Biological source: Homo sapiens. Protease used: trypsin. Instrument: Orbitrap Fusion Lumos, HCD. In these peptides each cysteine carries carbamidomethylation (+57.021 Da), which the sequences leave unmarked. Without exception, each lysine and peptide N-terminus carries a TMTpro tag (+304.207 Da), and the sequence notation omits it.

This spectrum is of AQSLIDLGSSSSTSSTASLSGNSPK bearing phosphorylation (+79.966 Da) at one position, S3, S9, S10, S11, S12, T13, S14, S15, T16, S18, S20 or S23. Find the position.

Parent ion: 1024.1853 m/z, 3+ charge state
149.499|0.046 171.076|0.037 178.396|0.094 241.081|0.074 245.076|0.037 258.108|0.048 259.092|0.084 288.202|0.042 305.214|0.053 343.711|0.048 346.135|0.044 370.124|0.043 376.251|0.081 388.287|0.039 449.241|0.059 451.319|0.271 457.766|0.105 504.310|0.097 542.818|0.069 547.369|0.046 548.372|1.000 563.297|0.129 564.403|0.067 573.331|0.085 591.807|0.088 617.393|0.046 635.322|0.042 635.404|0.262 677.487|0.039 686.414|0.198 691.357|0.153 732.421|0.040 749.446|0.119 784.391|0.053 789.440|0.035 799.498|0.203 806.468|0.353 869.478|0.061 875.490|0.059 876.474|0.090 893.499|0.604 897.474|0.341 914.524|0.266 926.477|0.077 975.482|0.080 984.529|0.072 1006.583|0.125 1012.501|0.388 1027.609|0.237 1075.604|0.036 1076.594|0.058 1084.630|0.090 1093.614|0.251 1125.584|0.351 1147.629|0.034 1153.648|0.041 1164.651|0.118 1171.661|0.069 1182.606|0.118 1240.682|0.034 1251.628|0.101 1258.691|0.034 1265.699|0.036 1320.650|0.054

For b5 at 897.474, b6 at 1012.501 and b7 at 1125.584, S3 gives a match and placement on S9 gives none. ion(s): b5 at 897.474, b6 at 1012.501 and b7 at 1125.584 | fits: S3 | does not fit: S10. There is a fit between b5 at 897.474, b6 at 1012.501 and b7 at 1125.584 and S3, and none between b5 at 897.474, b6 at 1012.501 and b7 at 1125.584 and S11. Modification site S3, peptide AQS[Phospho]LIDLGSSSSTSSTASLSGNSPK.

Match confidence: 99%
Peak labels:
* 305.214 = intact tag
* 346.135 = internal-SGNS
* 376.251 = b1
* 451.319 = y1
* 504.310 = b2
* 548.372 = y2
* 573.331 = b3-H3PO4
* 617.393 = y3-H2O
* 635.404 = y3
* 686.414 = b4-H3PO4
* 732.421 = y4-NH3
* 749.446 = y4
* 784.391 = b4
* 789.440 = y5-NH3
* 799.498 = b5-H3PO4
* 806.468 = y5
* 869.478 = a5
* 875.490 = y6-H2O
* 876.474 = y6-NH3
* 893.499 = y6
* 897.474 = b5
* 914.524 = b6-H3PO4
* 1006.583 = y7
* 1012.501 = b6
* 1027.609 = b7-H3PO4
* 1075.604 = y8-H2O
* 1076.594 = y8-NH3
* 1084.630 = b8-H3PO4
* 1093.614 = y8
* 1125.584 = b7
* 1147.629 = y9-NH3
* 1164.651 = y9
* 1171.661 = b9-H3PO4
* 1182.606 = b8
* 1251.628 = b9-H2O
* 1258.691 = b10-H3PO4
* 1265.699 = y10